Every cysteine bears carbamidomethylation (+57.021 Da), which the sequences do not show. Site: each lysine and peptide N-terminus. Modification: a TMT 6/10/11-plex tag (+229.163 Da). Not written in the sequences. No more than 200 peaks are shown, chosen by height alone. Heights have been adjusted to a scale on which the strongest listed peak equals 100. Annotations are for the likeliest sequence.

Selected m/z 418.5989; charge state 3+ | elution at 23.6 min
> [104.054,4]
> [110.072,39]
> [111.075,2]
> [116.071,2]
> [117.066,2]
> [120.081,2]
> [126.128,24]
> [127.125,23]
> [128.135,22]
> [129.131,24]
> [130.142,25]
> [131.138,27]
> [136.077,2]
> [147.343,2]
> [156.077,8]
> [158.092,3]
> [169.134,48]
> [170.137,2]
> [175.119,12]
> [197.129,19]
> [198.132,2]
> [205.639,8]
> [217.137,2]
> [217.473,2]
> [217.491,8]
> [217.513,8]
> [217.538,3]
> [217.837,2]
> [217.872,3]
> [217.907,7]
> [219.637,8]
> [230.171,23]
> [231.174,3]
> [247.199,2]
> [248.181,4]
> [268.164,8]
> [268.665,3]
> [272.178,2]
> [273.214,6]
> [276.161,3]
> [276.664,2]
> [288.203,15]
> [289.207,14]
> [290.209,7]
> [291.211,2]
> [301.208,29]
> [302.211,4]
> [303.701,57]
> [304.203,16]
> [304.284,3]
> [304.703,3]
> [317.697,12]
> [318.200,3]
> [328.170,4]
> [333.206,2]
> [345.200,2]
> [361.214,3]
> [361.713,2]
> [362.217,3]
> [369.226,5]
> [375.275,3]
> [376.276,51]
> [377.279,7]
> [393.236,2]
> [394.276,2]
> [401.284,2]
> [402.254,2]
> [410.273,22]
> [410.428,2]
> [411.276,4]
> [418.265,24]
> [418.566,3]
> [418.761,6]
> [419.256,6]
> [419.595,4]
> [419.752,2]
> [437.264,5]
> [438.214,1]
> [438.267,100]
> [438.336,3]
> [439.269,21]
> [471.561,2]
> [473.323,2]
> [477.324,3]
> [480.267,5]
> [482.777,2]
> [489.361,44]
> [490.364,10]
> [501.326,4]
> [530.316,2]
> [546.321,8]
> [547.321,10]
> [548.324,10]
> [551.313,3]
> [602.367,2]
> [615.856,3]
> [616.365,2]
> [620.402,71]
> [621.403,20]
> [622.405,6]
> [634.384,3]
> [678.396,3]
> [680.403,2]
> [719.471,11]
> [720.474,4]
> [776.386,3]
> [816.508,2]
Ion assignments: y1 (376.276), y2 (489.361), y3 (620.402), y4 (719.471), b1 (301.208), b2 (438.267), b2 2+ (219.637), b3 2+ (268.164), b4 (634.384), b4 2+ (317.697), a1 (273.214), a2 (410.273), int. PV-CO (169.134), int. PV (197.129), int. PVM (328.170), immonium M (104.054), immonium H (110.072), tag ion (230.171), tag reporter (126.128), tag reporter (127.125), tag reporter (128.135), tag reporter (129.131), tag reporter (130.142), tag reporter (131.138), immonium H isotope (111.075), int. PV-CO isotope (170.137), int. PV isotope (198.132), tag ion isotope (231.174), b3 2+ isotope (268.665), b1 isotope (302.211), b4 2+ isotope (318.200), y1 isotope (377.279), a2 isotope (411.276), b2 isotope (439.269), y2 isotope (490.364), y3 isotope (621.403), y3 2nd isotope (622.405), y4 isotope (720.474)
Peptide call: AHPVMLK
Confidence: secure
Other contenders: none
Modified residues: only the fixed ones
Elemental formula: C52[13C]8H102N12[15N]2O12S
Monoisotopic mass: 1252.7731 Da
Precursor error: +1.4 ppm
Intensity explained: 67%
Bonds covered: 6 of 6
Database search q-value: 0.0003
Measured neutral mass: 1252.775 Da
Order not fixed by the main ion series: none

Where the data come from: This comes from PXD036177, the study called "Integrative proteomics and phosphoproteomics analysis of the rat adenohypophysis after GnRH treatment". This one is from Rattus norvegicus. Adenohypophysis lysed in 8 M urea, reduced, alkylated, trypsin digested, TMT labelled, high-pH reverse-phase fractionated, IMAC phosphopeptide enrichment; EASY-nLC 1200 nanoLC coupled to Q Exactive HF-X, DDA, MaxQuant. The protease here was trypsin. Which fragmentation method? HCD.